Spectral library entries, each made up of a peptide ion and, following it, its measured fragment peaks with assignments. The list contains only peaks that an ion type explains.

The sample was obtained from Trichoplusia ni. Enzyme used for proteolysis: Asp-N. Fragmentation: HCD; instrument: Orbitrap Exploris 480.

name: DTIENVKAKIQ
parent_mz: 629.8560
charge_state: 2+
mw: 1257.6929
m/z | intensidad | asignación
--- | --- | ---
130.050 | 0.462 | y1-NH3
147.077 | 1.000 | y1
189.087 | 0.363 | a2
199.071 | 0.156 | b2-H2O
200.140 | 0.143 | int. KA
217.082 | 0.591 | b2
243.134 | 0.198 | y2-NH3
260.161 | 0.372 | y2
312.155 | 0.589 | b3-H2O
328.234 | 0.178 | int. KAK
330.166 | 0.204 | b3
357.176 | 0.123 | int. IEN
388.256 | 0.276 | y3
400.753 | 0.136 | y7++
413.250 | 0.124 | int. NVKA
441.318 | 0.171 | int. KAKI
456.272 | 0.136 | y8-H2O++
459.207 | 0.161 | b4
459.293 | 0.354 | y4
465.274 | 0.243 | y8++
521.816 | 0.362 | y9++
587.388 | 0.637 | y5
672.320 | 0.194 | b6
686.457 | 0.242 | y6
783.472 | 0.385 | y7-NH3
800.500 | 0.406 | y7
871.452 | 0.195 | b8
912.518 | 0.133 | y8-NH3
929.542 | 0.521 | y8
999.549 | 0.205 | b9
1042.628 | 0.137 | y9
1112.631 | 0.118 | b10
Chance of being right: 0.99